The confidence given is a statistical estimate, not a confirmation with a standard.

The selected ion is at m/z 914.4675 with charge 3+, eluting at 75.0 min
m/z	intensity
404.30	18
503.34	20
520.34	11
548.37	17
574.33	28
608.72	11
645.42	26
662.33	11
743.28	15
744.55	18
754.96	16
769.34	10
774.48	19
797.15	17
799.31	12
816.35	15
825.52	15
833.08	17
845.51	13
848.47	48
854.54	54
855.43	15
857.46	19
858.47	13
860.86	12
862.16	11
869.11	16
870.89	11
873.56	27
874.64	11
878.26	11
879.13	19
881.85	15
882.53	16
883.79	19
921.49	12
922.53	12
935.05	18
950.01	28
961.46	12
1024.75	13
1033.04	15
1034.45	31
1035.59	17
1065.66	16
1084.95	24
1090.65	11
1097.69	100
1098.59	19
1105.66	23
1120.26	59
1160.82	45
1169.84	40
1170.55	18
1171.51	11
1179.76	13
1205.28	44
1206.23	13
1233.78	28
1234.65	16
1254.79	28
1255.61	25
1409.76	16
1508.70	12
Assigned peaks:
- y20 2+, 1097.69
- b20 2+, 1120.26
- b15 2+, 854.54
- b21-H2O 2+, 1160.82
- b22 2+, 1205.28
- b21 2+, 1169.84
- y10, 1034.45
- b23 2+, 1254.79
- y12, 1233.78
- y6, 574.33
- b8, 873.56
- y7 or b6, 645.42
- y11, 1105.66
- y5, 503.34
- y8 or b7, 774.48
- y4, 404.30
- y17 2+, 935.05
- b5, 548.37
- y10 M+1, 1035.59
- b13 2+, 754.96
- b12, 1409.76
- y12 M+1, 1234.65
- a8 or b15-H2O 2+, 845.51
- y9, 921.49
- b13, 1508.70
- a5, 520.34
- b8 M+1, 874.64
Possible sequences: {"LGITYPEVYNMQVQAIM(+15.99)EAAVAVSK": "99%"}
Mods: oxidation on M17; Cleavages seen: 12 of 24; Protein match: pyruvate, phosphate dikinase (TCDM_00696, V5BBD4); Organism: Trypanosoma cruzi

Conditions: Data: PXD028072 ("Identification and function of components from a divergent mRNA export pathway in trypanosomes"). Organism: Trypanosoma cruzi Dm28c. Sample conditions: strain: Dm28c; genotype: wild type. The digesting enzyme was trypsin. Tandem mass spectra were obtained on LTQ Orbitrap XL ETD. Fragment tolerance: 0.5 m/z.